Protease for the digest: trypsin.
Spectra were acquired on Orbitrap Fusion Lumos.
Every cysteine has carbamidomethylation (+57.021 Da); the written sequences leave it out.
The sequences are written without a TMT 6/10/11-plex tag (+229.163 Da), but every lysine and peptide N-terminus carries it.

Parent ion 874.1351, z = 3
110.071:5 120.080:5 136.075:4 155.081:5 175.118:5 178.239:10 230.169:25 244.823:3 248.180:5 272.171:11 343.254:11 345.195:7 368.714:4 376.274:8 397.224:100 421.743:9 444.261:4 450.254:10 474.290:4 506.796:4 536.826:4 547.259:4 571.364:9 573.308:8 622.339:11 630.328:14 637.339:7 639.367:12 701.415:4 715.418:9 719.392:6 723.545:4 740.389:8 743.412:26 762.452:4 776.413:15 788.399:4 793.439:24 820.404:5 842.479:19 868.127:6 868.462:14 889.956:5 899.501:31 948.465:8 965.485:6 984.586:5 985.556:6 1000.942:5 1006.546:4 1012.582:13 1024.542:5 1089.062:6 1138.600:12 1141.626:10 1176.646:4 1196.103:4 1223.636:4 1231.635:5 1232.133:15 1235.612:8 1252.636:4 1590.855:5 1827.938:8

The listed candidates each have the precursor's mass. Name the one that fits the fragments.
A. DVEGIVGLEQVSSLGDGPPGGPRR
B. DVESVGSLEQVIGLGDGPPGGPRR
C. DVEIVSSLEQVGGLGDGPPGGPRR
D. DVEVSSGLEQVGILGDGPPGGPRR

A, peptide DVEGIVGLEQVSSLGDGPPGGPRR. Ion types: b and y; matched: 23 for A, 14 for B, 14 for C and 14 for D.

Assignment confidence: very strong
Fragment matches:
397.224 → y8++
899.501 → b7
743.412 → b5
230.169 → intact tag
793.439 → y8
842.479 → b6
776.413 → y8-NH3
630.328 → b4
868.462 → precursor-NH3+++
1012.582 → b8
1138.600 → y23++
639.367 → y6
622.339 → y6-NH3
1141.626 → b9
715.418 → a5
1827.938 → b16
1235.612 → y13-NH3
948.465 → y10-NH3
740.389 → y15++
573.308 → b3
345.195 → b1
965.485 → y10
868.127 → precursor-H2O+++
1089.062 → y22++
719.392 → y7-NH3
175.118 → y1
155.081 → int. GP
889.956 → y18++
1024.542 → y21++
984.586 → a8
444.261 → b2
1223.636 → b23++
368.714 → y7++
1252.636 → y13